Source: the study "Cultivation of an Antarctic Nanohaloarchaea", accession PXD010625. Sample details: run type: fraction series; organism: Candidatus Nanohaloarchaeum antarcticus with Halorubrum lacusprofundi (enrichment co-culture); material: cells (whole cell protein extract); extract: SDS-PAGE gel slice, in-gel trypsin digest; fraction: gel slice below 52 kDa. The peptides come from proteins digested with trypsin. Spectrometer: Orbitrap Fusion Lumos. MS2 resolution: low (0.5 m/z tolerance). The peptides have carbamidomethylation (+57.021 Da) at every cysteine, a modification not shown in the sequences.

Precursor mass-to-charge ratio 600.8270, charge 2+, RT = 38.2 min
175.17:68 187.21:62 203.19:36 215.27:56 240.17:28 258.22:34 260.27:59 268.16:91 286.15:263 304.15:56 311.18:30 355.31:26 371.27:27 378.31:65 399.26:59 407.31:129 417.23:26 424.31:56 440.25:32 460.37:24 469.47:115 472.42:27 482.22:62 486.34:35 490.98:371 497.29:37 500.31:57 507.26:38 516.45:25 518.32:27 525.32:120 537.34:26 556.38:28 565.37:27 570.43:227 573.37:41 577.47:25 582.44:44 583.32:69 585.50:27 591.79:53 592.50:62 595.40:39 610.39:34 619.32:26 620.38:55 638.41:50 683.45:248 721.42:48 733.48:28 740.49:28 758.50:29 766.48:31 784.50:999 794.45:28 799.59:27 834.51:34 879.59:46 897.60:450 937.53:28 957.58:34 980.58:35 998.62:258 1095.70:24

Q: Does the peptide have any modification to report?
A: No, nothing to report.

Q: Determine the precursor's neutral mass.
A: 1199.639 Da, found by subtracting 1.00728 from the m/z and multiplying the difference by 2.

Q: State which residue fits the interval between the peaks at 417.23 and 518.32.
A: The interval measures 101.09 and matches threonine (T), residue mass 101.05.

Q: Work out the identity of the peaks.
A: a2 (175.17); b2 (203.19); y2 (260.27); b3-H2O (286.15); b3 (304.15); b4-H2O (399.26); y3 (407.31); b4 (417.23); y8-H2O++ (490.98); b5-H2O (500.31); b5 (518.32); y4 (570.43); y5 (683.45); y6 (784.50); b7 (794.45); y7-H2O (879.59); y7 (897.60); y8-H2O (980.58); y8 (998.62)

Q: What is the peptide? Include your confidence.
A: DSTLTLYFIK (firm, 99%)

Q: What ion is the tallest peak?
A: The identity of the m/z 784.50 peak is y6: the last 6 residues (TLYFIK), charge 1+.